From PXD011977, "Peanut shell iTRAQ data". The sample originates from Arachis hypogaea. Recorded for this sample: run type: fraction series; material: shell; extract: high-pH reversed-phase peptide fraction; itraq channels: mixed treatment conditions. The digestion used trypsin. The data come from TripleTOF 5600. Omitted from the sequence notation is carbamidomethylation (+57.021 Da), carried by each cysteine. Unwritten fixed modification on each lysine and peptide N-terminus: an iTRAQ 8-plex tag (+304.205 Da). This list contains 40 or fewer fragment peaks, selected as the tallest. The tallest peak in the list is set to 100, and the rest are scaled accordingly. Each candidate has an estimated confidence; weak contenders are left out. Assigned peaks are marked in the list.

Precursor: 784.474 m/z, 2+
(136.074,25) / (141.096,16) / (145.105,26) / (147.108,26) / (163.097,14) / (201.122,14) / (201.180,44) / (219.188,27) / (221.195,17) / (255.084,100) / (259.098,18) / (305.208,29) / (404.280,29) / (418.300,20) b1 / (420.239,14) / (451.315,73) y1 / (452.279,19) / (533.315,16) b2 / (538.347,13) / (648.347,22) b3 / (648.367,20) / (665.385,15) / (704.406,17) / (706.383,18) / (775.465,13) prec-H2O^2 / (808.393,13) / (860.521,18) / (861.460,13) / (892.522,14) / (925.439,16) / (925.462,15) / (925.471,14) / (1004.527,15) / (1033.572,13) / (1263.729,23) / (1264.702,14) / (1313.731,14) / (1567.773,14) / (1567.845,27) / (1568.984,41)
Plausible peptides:
1. IDDIVSGIK: 0.95
Mods: only the fixed ones | Molecular formula: C56[13C]14H122N16[15N]2O21 | Monoisotopic mass: 1566.9442 Da | Cleavages seen: 4 of 8 | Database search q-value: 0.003 | Residues the ladder does not order: I4-I8